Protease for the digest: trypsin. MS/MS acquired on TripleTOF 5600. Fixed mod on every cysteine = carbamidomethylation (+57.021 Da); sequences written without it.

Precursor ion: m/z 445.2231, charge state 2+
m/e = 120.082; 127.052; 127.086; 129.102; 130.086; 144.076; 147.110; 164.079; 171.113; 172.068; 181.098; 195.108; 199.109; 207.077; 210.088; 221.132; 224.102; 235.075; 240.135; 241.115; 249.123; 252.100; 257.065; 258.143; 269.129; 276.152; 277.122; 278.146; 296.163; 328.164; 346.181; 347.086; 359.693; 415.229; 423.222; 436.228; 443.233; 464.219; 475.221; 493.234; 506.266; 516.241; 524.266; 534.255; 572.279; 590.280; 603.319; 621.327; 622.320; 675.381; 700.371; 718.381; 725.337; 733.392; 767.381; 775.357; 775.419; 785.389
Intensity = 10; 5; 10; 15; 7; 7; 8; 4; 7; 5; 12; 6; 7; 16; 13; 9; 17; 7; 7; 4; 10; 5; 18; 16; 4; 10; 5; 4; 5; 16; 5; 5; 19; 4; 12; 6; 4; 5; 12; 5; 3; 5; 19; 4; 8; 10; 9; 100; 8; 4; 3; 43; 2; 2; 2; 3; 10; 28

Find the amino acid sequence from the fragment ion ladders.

Taking the precursor at m/z 445.2231 with its charge of 2+, we get a neutral mass of 888.432 Da.

The y series goes from the C-terminus, and its starting value is water plus a proton (19.018):
y1 147.110: +128.092 = K
y2 276.152: +129.042 = E
y3 423.222: +147.070 = F
y4 524.266: +101.044 = T
y5 621.327: +97.061 = P
y6 718.381: +97.054 = P
Last y ion to MH+: 171.06 = a mass that would fit G + N

b-ion series, N-terminus onward, starting at 1.007 (a proton):
b2 172.068: +171.061 = a mass that would fit G + N
b3 269.129: +97.061 = P

Result: {171.061}PPTFEK, incomplete where a mass is shown.

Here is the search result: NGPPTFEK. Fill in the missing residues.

171.061: NG, 171.064 by calculation
Calculated mass 888.434 Da; observed 888.432 Da.

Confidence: very high, 99%
Explained peaks:
  120.082 immonium F
  129.102 y1-H2O
  130.086 y1-NH3
  144.076 a2
  147.110 y1
  172.068 b2
  249.123 internal TF
  252.100 b3-NH3
  258.143 y2-H2O
  269.129 b3
  276.152 y2
  359.693 y6 2+
  423.222 y3
  506.266 y4-H2O
  524.266 y4
  603.319 y5-H2O
  621.327 y5
  700.371 y6-H2O
  718.381 y6
  725.337 b7-H2O